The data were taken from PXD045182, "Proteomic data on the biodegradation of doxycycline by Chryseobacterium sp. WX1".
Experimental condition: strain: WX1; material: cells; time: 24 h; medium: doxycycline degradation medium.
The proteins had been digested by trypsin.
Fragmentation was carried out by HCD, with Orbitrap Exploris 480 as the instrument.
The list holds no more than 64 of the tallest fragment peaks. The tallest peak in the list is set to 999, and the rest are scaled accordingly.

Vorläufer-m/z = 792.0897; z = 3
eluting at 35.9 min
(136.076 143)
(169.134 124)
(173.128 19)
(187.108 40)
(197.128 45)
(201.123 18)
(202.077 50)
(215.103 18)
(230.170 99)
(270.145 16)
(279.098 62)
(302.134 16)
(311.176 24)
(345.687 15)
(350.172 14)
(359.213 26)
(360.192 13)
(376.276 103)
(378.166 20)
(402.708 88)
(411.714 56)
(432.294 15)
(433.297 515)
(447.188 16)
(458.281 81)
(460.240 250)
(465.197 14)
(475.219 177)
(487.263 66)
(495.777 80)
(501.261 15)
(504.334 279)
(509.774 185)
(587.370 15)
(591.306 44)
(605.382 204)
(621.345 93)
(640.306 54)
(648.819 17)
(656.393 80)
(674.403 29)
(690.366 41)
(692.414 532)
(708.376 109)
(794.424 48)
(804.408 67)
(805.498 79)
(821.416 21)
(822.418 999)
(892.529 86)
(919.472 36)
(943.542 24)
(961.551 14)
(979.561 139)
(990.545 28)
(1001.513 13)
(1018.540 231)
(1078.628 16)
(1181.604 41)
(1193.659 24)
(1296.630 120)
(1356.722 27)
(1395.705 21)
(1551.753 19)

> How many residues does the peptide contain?
18 residues.

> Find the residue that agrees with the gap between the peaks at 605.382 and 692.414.
Subtraction gives 87.032, which matches the residue mass of serine (S) (87.032).

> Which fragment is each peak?
m/z 376.276: y(1)
m/z 433.297: y(2)
m/z 504.334: y(3)
m/z 605.382: y(4)
m/z 692.414: y(5)
m/z 805.498: y(6)
m/z 892.529: y(7)
m/z 979.561: y(8)
m/z 1078.628: y(9)
m/z 1193.659: y(10)
m/z 1356.722: y(11)
m/z 359.213: b(1)
m/z 458.281: b(2)
m/z 621.345: b(3)
m/z 708.376: b(4)
m/z 822.418: b(5)
m/z 919.472: b(6)
m/z 1018.540: b(7)
m/z 1181.604: b(8)
m/z 1296.630: b(9)
m/z 1395.705: b(10)
m/z 587.370: y(4)-H2O
m/z 674.403: y(5)-H2O
m/z 961.551: y(8)-H2O
m/z 690.366: b(4)-H2O
m/z 804.408: b(5)-H2O
m/z 1001.513: b(7)-NH3
m/z 1551.753: b(12)-H2O
m/z 794.424: a(5)
m/z 990.545: a(7)
m/z 169.134: internal PV-CO
m/z 173.128: internal SI-CO
m/z 187.108: internal VS
m/z 197.128: internal PV
m/z 201.123: internal SI
m/z 215.103: internal DV
m/z 279.098: internal YD
m/z 302.134: internal DVS
m/z 350.172: internal VYS
m/z 360.192: internal PVY
m/z 378.166: internal VYD
m/z 465.197: internal YDVS
m/z 475.219: internal PVYD
m/z 136.076: immonium Y
m/z 230.170: whole tag

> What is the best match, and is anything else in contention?
[+229.1629]-EVYSNPVYDVSSISTAGK[+229.1629], 0.99

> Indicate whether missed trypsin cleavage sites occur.
No missed sites.

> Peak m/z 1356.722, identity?
mz=1356.722; ion=y(11); description=the last 11 residues (YDVSSISTAGK), charge 1+

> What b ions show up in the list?
b1, b2, b3, b4, b5, b6, b7, b8, b9 and b10.

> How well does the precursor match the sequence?
From the calculated m/z, 792.0896, an error of +0.1 ppm follows.